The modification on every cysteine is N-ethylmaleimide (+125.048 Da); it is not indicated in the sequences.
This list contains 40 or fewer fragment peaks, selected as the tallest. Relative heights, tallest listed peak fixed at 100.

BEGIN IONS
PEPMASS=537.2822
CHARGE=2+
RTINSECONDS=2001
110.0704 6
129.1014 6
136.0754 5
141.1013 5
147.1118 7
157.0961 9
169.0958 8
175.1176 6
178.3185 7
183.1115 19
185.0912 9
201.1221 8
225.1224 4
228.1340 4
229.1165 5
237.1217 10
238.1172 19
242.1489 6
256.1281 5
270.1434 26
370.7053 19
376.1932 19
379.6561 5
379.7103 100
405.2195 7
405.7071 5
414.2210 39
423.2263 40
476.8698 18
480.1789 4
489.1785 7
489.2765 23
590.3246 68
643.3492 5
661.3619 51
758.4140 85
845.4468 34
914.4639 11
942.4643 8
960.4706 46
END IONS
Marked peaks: 175.1176 y1 +R, 590.3246 y5, 661.3619 y6 +A, 758.4140 y7 +P, 379.7103 y7^2, 845.4468 y8 +S, 423.2263 y8^2, 960.4706 y9 +D, 229.1165 b2 +ID, 643.3492 y6-18, 370.7053 y7-18^2, 414.2210 y8-18^2, 942.4643 y9-18, 201.1221 a2, 141.1013 int PA-28, 157.0961 int SP-28, 169.0958 int PA, 185.0912 int SP, 238.1172 int SPA-18, 256.1281 int SPA
Hits:
#1 IDSPANTSLR (prob. 95%)
Mods: none
Theoretical neutral mass: 1072.5513 Da
Error: -1.3 ppm
Matched intensity: 74%
Bond coverage: 6 of 9
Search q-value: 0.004
Taxon: Rhodotorula toruloides
Specificity: one end was not made by the enzyme
Residues whose order the peaks leave open: N6-L9

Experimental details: The study's record names Yarrowia lipolytica and Rhodotorula toruloides. The sample: strain: IFO0880; material: cells; method: label-free data-dependent acquisition, Orbitrap Fusion Lumos. The enzyme used for digestion was trypsin. Fragmentation was done with HCD.